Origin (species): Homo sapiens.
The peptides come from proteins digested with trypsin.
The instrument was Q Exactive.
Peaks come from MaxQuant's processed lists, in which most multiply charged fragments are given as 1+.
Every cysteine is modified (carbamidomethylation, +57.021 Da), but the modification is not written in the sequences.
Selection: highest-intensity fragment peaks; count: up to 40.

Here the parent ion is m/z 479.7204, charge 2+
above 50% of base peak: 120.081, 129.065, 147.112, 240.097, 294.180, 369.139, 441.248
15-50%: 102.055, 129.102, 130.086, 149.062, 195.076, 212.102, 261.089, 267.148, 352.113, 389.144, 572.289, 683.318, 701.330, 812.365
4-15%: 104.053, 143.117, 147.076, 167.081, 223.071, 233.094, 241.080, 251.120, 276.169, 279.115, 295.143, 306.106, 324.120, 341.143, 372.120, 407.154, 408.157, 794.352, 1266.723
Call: EQEMFFK (prob. 0.99)
Precursor mass error: -0.4 ppm | Cleavages seen: 5 of 6 | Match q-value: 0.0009 | Observed mass: 957.426 Da | Residues whose order the peaks leave open: E1-Q2
Matched peaks:
- a1, 102.055
- imm M, 104.053
- imm F, 120.081
- y1-18, 129.102
- y1-17, 130.086
- y1, 147.112
- int EM-28, 233.094
- b2-18, 240.097
- b2-17, 241.080
- int MF-28, 251.120
- int EM, 261.089
- int FF-28, 267.148
- y2-18, 276.169
- int MF, 279.115
- y2, 294.180
- int FF, 295.143
- b3-18, 369.139
- int EMF, 408.157
- y3, 441.248
- y4, 572.289
- y5-18, 683.318
- y5, 701.330
- y6-17, 812.365